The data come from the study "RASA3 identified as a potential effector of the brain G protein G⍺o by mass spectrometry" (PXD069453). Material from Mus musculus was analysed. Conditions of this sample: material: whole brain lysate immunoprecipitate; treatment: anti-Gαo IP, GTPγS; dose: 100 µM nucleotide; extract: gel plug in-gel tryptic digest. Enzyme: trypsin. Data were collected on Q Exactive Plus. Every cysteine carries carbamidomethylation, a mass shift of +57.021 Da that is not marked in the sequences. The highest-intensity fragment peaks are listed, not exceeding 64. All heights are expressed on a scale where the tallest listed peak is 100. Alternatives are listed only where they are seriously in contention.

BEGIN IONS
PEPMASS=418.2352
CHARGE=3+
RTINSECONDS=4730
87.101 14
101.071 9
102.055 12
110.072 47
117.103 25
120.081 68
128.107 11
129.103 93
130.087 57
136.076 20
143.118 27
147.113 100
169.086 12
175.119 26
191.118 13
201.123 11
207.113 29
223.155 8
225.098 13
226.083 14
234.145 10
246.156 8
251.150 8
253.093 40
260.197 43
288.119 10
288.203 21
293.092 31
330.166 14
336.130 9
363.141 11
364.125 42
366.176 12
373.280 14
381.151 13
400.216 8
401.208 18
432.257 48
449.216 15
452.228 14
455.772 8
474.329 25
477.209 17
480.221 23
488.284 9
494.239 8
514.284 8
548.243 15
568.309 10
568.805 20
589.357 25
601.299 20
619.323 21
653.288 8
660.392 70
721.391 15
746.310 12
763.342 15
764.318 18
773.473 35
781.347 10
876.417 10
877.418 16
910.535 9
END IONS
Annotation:
y(1)	147.11
y(2)	260.20
y(3)	373.28
y(5)	589.36
y(6)	660.39
y(7)	773.47
y(8)	910.54
y(8)²⁺	455.77
b(4)	480.22
y(1)-H2O	129.10
y(1)-NH3	130.09
y(10)-H2O²⁺	568.31
y(10)-NH3²⁺	568.81
a(4)	452.23
internal-ASE	288.12
internal-SEL	330.17
internal-DHI	366.18
internal-QDH	381.15
internal-QDHI	494.24
imm Q	101.07
imm E	102.06
imm H	110.07
Best hit: VQDHIASELLK - confident
Modified residues: none; Formula: C55H93N15O18; Calculated monoisotopic mass: 1251.6823 Da; Error: +1.2 ppm; Matched intensity: 45%; Cleavages seen: 7 of 10; From protein: Microtubule-associated protein 6 (Map6, Q7TSJ2); Observed mass: 1251.684 Da